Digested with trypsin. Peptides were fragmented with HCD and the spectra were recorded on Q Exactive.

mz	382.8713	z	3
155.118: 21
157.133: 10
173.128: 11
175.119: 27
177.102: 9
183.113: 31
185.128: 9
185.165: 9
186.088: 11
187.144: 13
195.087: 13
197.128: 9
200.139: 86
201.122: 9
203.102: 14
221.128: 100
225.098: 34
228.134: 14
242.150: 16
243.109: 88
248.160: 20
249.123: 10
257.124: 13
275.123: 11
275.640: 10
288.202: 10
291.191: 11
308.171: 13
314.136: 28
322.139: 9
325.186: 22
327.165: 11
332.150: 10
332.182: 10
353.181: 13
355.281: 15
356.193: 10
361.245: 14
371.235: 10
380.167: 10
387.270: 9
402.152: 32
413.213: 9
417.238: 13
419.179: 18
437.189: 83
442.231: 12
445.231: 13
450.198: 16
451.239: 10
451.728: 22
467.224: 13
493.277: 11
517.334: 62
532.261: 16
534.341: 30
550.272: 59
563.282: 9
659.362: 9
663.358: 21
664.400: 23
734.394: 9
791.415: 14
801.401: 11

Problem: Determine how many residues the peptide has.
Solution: Residues: 11.

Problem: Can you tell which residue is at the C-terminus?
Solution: The residue is serine (S).

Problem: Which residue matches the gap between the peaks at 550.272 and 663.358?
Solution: The step is 113.086; leucine or isoleucine (L/I) has residue mass 113.084 and matches it.

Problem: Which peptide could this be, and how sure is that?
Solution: NLQGALLGHHS
Match probability: 0.99
Next best: none found

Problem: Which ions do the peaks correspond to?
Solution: y2 (243.109) | y3 (380.167) | y4 (437.189) | y5 (550.272) | y5++ (275.640) | y6 (663.358) | y6++ (332.182) | y7 (734.394) | y8 (791.415) | b2 (228.134) | b3 (356.193) | b4 (413.213) | y2-H2O (225.098) | y4-H2O (419.179) | y5-H2O (532.261) | y9-H2O++ (451.239) | y9-NH3++ (451.728) | b5-NH3 (467.224) | a2 (200.139) | AL-CO internal (157.133) | AL internal (185.128) | QG internal (186.088) | GH internal (195.087) | LQ internal (242.150) | QGA internal (257.124) | HH internal (275.123) | LGH internal (308.171) | LGHH internal (445.231)

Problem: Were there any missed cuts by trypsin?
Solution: None present.